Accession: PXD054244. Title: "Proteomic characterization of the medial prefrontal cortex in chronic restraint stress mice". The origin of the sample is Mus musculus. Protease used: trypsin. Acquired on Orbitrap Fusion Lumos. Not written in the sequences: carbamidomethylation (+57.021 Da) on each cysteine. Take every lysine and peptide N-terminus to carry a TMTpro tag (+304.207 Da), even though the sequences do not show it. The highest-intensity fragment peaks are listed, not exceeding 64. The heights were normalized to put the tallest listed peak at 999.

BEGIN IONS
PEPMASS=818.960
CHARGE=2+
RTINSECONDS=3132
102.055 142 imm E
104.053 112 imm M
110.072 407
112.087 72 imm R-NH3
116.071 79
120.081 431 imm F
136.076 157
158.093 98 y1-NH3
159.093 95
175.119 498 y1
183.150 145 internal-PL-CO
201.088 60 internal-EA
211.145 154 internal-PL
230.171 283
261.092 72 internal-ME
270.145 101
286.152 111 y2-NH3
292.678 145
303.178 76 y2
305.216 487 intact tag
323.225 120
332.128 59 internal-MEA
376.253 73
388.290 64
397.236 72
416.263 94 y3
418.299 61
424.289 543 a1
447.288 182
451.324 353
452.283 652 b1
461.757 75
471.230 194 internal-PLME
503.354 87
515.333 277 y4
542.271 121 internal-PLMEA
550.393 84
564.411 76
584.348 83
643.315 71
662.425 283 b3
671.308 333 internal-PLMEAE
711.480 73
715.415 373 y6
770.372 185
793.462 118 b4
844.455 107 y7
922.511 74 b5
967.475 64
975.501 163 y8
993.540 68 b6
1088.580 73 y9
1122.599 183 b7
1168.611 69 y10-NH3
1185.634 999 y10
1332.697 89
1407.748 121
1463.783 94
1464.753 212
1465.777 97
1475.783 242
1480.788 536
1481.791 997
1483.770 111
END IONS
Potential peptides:
- FPLMEAEVLQR: firm, 99%
Elemental formula: C68[13C]7H122N16[15N]2O20S
Theoretical neutral mass: 1635.8979 Da
Explained intensity: 57%
Bond coverage: 10 of 10
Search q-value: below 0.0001
Protein match: Kelch-like protein 22 (Klhl22, Q99JN2)
Species: Mus musculus
Neutral mass: 1635.905 Da
Order not fixed by the main ion series: none